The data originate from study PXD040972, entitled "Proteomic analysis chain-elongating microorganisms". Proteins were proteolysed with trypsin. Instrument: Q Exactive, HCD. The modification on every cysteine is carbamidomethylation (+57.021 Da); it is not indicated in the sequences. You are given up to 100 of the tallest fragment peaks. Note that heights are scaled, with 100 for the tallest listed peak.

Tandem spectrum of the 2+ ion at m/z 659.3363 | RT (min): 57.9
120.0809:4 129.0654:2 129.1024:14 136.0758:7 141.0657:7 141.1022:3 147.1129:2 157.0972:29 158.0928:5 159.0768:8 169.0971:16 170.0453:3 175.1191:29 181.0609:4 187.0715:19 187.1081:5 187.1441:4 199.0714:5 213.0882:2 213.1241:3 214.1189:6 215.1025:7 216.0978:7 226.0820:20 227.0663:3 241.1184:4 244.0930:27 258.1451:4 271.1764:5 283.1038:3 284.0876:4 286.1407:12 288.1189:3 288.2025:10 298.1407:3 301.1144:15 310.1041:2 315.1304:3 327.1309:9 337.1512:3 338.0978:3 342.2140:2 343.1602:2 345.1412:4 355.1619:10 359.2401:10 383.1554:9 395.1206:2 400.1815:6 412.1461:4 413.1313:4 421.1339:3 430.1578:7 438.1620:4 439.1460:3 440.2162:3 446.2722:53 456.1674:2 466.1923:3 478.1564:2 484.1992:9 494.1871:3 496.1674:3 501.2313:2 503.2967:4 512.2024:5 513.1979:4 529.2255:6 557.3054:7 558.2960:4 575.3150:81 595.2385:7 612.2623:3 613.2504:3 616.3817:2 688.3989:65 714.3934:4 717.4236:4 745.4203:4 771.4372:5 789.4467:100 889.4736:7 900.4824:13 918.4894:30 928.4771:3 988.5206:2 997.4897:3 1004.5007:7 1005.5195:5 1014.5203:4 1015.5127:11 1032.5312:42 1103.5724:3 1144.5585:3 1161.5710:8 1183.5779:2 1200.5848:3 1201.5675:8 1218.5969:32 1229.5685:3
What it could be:
1. VGENETIESALR | 0.99
Elemental formula: C54H92N16O22
Calculated monoisotopic mass: 1316.6572 Da
Precursor mass error: +0.6 ppm
Backbone bonds with an ion: 11 of 11
Neutral mass: 1316.658 Da
Fragment ions: 129.10 a2, 141.07 int SA-H2O, 157.10 b2, 158.09 y1-NH3, 159.08 int SA, 175.12 y1, 187.07 int GE, 216.10 int EN-CO, 226.08 int EN-H2O, 244.09 int EN, 258.15 a3, 271.18 y2-NH3, 283.10 int GEN-H2O, 286.14 b3, 288.12 int ESA, 288.20 y2, 301.11 int GEN, 327.13 int NET-H2O, 342.21 y3-NH3, 345.14 int NET, 359.24 y3, 383.16 b4-NH3, 400.18 b4, 430.16 int GENE, 446.27 y4, 501.23 a5, 512.20 b5-NH3, 529.23 b5, 557.31 y5-H2O, 575.32 y5, 612.26 b6-H2O, 613.25 b6-NH3, 688.40 y6, 771.44 y7-H2O, 789.45 y7, 900.48 y8-H2O, 918.49 y8, 1014.52 y9-H2O, 1015.51 y9-NH3, 1032.53 y9, 1144.56 y10-NH3, 1161.57 y10, 1200.58 y11-H2O, 1201.57 y11-NH3, 1218.60 y11